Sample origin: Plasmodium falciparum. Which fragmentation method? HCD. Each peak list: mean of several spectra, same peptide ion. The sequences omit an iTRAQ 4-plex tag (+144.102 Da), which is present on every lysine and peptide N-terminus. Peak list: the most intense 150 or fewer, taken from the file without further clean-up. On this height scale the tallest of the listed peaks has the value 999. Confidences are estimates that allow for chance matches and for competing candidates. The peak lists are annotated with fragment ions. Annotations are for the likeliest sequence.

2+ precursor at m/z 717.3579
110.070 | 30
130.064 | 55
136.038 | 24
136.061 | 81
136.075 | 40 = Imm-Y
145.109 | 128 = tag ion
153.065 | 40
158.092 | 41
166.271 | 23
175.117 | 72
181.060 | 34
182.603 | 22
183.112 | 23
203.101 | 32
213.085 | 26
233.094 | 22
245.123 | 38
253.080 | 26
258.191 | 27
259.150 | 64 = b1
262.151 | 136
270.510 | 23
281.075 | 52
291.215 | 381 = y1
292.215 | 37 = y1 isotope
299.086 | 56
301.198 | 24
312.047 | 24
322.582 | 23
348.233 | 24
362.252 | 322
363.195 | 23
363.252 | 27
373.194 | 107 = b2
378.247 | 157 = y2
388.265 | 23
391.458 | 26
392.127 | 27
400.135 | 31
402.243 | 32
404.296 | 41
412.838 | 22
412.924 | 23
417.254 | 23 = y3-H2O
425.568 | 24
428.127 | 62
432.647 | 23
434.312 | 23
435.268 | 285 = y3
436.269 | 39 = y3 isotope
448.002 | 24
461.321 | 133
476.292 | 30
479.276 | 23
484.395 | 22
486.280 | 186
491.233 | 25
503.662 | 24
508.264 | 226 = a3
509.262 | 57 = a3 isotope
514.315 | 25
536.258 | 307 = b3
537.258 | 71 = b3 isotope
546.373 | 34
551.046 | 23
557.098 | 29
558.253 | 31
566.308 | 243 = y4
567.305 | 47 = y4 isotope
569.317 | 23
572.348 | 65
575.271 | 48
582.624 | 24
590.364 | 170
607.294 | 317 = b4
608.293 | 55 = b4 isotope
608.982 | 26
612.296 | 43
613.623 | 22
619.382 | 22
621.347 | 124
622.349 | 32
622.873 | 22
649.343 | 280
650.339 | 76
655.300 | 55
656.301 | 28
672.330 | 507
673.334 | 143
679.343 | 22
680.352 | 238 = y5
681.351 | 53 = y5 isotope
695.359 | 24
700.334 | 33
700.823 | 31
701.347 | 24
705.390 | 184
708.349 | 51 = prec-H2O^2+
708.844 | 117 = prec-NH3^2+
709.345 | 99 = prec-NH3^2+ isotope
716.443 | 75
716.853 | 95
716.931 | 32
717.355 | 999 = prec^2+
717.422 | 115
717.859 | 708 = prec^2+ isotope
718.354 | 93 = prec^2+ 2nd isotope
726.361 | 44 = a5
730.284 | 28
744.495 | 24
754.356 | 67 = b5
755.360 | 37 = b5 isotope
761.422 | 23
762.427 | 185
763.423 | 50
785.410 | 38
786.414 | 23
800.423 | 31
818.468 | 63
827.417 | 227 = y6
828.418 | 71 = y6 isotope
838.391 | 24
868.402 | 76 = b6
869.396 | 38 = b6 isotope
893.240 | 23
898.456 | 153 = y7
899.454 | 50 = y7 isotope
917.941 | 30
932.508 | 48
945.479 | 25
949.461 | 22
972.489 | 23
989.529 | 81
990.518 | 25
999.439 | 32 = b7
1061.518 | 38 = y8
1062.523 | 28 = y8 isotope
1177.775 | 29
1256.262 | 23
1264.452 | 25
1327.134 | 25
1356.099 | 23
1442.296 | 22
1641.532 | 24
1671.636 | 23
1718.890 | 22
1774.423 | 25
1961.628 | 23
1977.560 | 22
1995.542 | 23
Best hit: NNYAFNMGSK (99%)
Formula: C57[13C]6H96N16[15N]2O18S
Theoretical neutral mass: 1432.7013 Da
Bonds covered: 9 of 9